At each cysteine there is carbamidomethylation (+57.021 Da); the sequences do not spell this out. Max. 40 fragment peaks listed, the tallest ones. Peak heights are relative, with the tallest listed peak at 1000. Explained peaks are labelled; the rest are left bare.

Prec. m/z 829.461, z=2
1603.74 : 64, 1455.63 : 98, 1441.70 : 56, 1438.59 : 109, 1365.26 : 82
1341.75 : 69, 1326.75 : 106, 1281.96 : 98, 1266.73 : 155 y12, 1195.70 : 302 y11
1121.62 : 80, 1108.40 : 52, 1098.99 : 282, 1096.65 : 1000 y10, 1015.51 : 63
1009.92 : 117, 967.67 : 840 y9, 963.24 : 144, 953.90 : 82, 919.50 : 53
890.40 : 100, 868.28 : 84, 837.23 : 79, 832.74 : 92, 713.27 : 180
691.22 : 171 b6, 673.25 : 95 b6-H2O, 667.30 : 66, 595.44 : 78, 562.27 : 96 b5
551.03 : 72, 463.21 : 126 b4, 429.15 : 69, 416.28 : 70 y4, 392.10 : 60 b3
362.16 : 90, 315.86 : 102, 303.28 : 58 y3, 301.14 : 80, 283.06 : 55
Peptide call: FDEAVEPILEVLVGK, 90%
Mods: none
Calculated mass: 1656.8974 Da
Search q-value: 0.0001
Protein: Radial spoke protein 3 family protein (CGC20_33120, A0A3Q8IG75)
Protein positions: 180-194
Protein's organism: Leishmania donovani
Precursor neutral mass: 1656.907 Da

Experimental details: The sample comes from Leishmania donovani. Deep proteome profiling of Leishmania donovani HU3 promastigotes used for proteogenomic re-annotation of the genome, including new protein-coding genes, N-terminal extensions and post-translational modifications. A single cultured sample was digested by different procedures (S-Trap or in-gel, trypsin or chymotrypsin) and analysed by LC-MS/MS; there are no experimental groups. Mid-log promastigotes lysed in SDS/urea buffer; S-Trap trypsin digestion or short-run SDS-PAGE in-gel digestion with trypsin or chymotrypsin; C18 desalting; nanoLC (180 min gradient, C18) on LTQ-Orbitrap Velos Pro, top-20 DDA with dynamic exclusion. Conditions of this sample: strain: HU3; material: promastigote cells; time: mid-logarithmic growth phase; medium: RPMI with 10% fetal bovine serum and hemin. Proteins were cut into peptides with trypsin. The spectra were recorded on LTQ Orbitrap Velos. Fragments were measured at unit resolution, so match them within 0.5 m/z.